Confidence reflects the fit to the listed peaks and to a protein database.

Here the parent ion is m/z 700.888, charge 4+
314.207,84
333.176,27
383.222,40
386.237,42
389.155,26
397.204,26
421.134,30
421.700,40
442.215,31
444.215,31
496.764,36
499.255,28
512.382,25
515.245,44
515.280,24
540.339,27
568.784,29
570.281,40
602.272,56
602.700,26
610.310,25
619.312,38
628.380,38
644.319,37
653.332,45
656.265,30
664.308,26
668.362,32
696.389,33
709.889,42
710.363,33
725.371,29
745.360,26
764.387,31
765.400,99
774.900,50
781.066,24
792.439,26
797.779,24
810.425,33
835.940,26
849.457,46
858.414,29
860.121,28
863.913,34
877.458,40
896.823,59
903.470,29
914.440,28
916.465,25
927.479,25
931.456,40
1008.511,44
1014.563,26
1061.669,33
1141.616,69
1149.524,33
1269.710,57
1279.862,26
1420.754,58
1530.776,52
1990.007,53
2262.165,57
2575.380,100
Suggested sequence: IISLLSGKEEAIQLAVEELHQQHSK
Confidence: 90%
Competing matches: none close
PTMs: none
Formula: C123H206N34O40
Monoisotopic mass: 2799.5131 Da
Matched intensity: 17%
Backbone bonds with an ion: 6 of 24
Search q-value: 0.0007
Peak labels: 314.207 = b3+ | 499.255 = y4+ | 644.319 = y11-H2O++ | 653.332 = y11++ | 696.389 = parent-H2O++++ | 725.371 = y19+++ | 764.387 = y6+ | 765.400 = y13-NH3++ | 877.458 = y7+

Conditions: Sample from Mus musculus. Sample conditions: material: sperm from caudal epididymis; time: 8 weeks old; multiplexed genotypes: Tmem232 knockout and wild type. Peptides were produced with trypsin as the protease. Note that the instrument was timsTOF Pro. The peak lists were processed by MaxQuant, which moves fragments of known charge to their 1+ m/z.